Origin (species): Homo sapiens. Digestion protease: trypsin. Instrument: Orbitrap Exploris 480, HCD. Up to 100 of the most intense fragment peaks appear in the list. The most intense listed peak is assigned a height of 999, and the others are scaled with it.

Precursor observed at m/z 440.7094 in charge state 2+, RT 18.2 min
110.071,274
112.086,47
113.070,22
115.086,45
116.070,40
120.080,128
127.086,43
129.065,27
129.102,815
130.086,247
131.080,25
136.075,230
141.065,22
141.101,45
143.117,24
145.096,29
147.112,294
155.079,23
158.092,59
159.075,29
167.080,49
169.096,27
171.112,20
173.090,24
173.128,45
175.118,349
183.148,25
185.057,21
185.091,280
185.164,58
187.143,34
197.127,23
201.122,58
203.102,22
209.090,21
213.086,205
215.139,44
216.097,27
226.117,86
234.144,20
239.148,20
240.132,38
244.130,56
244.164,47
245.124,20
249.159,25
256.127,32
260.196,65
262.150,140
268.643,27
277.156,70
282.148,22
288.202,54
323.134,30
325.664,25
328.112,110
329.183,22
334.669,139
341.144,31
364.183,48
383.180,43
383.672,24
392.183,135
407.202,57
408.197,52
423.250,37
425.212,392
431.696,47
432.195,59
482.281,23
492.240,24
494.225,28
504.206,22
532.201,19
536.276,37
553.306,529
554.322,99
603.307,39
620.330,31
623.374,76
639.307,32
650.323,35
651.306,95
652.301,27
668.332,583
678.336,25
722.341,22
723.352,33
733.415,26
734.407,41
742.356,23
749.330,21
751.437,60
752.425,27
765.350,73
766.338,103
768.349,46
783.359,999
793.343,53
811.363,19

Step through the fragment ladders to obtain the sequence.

With m/z 440.7094 and charge 2+, the precursor has a neutral mass of 879.404 Da.

Start at 19.018 (water plus a proton) and follow the y series from the C-terminus:
y1 175.118: +156.100 = R
y2 262.150: +87.032 = S
y3 425.212: +163.062 = Y
y4 553.306: +128.094 = K
y5 668.332: +115.026 = D
y6 783.359: +115.027 = D
Spacing between the final y ion and MH+: 97.05 = P

Reading from the N-terminal end, the b series starts at a proton (1.007):
b2 213.086: +212.079 = a gap (could be D + P, in either order)
b3 328.112: +115.026 = D

The peptide assignment is PDDKYSR, for which the calculated mass is 879.409 Da.

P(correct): 0.99
Interpreted peaks:
783.359 → y6
668.332 → y5
553.306 → y4
425.212 → y3
175.118 → y1
185.091 → a2
136.075 → immonium Y
213.086 → b2
262.150 → y2
334.669 → y5^2
392.183 → y6^2
328.112 → b3
766.338 → y6-NH3
651.306 → y5-NH3
765.350 → y6-H2O
277.156 → y4^2
432.195 → precursor-NH3^2
158.092 → y1-NH3
407.202 → y3-H2O
244.130 → int DK
112.086 → immonium R-NH3
383.180 → y6-H2O^2
536.276 → y4-NH3
650.323 → y5-H2O
494.225 → int DKYS
268.643 → y4-NH3^2
325.664 → y5-H2O^2
383.672 → y6-NH3^2
245.124 → y2-NH3